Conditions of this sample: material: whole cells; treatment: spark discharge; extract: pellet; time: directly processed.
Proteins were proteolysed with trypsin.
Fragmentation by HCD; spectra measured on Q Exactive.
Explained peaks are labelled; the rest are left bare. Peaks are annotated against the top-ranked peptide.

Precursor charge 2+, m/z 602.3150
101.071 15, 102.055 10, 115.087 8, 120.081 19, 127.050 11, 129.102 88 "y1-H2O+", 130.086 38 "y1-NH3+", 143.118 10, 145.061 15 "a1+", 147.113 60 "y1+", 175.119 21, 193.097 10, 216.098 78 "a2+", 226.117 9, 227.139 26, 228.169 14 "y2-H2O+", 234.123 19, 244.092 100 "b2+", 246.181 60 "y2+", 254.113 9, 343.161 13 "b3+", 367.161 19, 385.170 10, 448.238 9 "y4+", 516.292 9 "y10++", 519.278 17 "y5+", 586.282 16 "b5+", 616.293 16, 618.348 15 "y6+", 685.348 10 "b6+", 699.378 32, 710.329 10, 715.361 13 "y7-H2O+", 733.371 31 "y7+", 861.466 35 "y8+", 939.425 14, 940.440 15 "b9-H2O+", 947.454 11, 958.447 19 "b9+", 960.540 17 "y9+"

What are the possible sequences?
[Carbamidomethyl]-DAVKDVASDVK (0.85); or none of these (0.15)

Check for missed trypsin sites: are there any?
1 missed: after K4.

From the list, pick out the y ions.
y1, y2, y4, y5, y6, y7, y8, y9 and y10.

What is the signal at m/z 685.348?
mz=685.348; ion=b6+; description=the first 6 residues (DAVKDV), charge 1+